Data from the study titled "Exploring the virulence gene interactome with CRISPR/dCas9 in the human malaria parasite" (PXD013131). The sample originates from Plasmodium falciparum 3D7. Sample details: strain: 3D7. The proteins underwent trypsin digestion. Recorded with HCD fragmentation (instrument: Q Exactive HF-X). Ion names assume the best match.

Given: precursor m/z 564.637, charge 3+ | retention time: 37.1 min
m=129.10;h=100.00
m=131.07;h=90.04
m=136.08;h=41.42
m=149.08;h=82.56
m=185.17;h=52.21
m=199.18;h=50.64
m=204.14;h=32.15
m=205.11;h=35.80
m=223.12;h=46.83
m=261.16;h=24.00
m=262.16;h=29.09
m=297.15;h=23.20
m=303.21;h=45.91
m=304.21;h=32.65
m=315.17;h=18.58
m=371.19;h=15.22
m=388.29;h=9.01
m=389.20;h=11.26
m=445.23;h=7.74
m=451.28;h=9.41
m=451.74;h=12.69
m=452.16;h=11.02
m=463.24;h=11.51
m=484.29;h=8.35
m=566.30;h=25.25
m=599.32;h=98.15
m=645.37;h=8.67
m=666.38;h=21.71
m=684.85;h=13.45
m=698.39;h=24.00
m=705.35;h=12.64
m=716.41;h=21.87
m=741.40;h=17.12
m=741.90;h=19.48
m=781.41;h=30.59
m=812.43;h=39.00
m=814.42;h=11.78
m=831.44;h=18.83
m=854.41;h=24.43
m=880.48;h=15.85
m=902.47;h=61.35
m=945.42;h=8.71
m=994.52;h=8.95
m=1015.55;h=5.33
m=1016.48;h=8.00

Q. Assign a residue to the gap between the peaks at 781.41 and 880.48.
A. The peaks are 99.07 apart, matching valine (V) with residue mass 99.07.

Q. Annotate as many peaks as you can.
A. 388.29: y3 +IKK; 666.38: y5 +YD; 781.41: y6 +D; 880.48: y7 +V; 994.52: y8 +N; 484.29: b4; 599.32: b5 +D; 698.39: b6 +V; 812.43: b7 +N; 129.10: y1-H2O; 136.08: Imm-Y

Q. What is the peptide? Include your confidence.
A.
* RVVEDVNVDYDIKK (confidence 99%)

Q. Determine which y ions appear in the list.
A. y3, y5, y6, y7 and y8.